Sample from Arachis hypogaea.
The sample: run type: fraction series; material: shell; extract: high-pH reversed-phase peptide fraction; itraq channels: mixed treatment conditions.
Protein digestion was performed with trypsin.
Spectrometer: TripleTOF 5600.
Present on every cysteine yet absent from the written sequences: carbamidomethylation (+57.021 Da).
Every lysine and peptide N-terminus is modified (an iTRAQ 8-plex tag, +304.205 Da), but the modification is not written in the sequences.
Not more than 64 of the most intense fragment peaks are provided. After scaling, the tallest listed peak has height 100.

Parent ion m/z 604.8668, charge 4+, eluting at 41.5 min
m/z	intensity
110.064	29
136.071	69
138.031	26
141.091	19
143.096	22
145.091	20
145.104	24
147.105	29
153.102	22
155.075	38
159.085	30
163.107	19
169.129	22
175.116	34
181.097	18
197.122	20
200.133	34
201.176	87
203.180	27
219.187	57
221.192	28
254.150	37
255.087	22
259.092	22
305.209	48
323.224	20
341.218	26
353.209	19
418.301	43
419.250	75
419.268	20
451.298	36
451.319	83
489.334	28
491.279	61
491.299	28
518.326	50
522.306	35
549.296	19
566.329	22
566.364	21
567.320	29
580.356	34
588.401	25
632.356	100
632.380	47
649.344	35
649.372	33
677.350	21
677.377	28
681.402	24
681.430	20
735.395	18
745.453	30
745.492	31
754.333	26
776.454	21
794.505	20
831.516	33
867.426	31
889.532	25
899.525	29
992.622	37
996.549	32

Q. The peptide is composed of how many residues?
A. Residue count: 17.

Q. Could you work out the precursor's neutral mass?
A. 2415.438 Da, i.e. (m/z − 1.00728) × 4.

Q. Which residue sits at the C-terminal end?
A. Residue: lysine (K).

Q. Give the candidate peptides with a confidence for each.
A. NVNLPGVVVDLPTLTEK
Posterior probability: 0.99

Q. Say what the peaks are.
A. 451.319 is y1, 580.356 is y2, 681.402 is y3, 794.505 is y4, 419.250 is b1, 518.326 is b2, 632.356 is b3, 745.453 is b4, 899.525 is b6, 254.150 is int PGV

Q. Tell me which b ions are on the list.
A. b1, b2, b3, b4 and b6.

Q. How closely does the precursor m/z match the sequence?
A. The m/z calculates to 604.8622, so the error is +7.5 ppm.

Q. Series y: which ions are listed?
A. y1, y2, y3 and y4.

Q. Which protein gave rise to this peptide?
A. Pyruvate kinase (Ahy_A05g023588, A0A445D3V5), residues 177 to 193; it is shared, with other genes numbering 1.